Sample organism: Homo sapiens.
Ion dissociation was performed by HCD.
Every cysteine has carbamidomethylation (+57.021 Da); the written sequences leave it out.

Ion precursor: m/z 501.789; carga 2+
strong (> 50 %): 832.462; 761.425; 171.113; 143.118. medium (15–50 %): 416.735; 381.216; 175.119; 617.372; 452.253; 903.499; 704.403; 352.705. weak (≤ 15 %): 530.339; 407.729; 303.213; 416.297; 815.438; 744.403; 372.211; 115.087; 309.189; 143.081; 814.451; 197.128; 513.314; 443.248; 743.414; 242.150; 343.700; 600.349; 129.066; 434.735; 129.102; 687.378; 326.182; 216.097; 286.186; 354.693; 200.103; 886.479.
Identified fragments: 175.119 (y1 +R); 303.213 (y2 +K); 416.297 (y3 +L); 530.339 (y4 +N); 617.372 (y5 +S); 309.189 (y5++); 704.403 (y6 +S); 352.705 (y6++); 761.425 (y7 +G); 381.216 (y7++); 832.462 (y8 +A); 416.735 (y8++); 903.499 (y9 +A); 452.253 (y9++); 171.113 (b2 +VA); 242.150 (b3 +A); 286.186 (y2-NH3); 513.314 (y4-NH3); 600.349 (y5-NH3); 687.378 (y6-NH3); 343.700 (y6-H2O++); 743.414 (y7-H2O); 744.403 (y7-NH3); 372.211 (y7-H2O++); 814.451 (y8-H2O); 815.438 (y8-NH3); 407.729 (y8-H2O++); 886.479 (y9-NH3); 443.248 (y9-H2O++); 143.118 (a2); 115.087 (internal AA-CO); 129.066 (internal AG); 143.081 (internal AA); 200.103 (internal AAG); 216.097 (internal AGS)
Top candidate: VAAGSSNLKR (0.99)
Formula: C41H75N15O14
Calculated mass: 1001.5618 Da
Explained intensity: 97%
Species: Homo sapiens
Observed mass: 1001.563 Da
Residues whose order the peaks leave open: none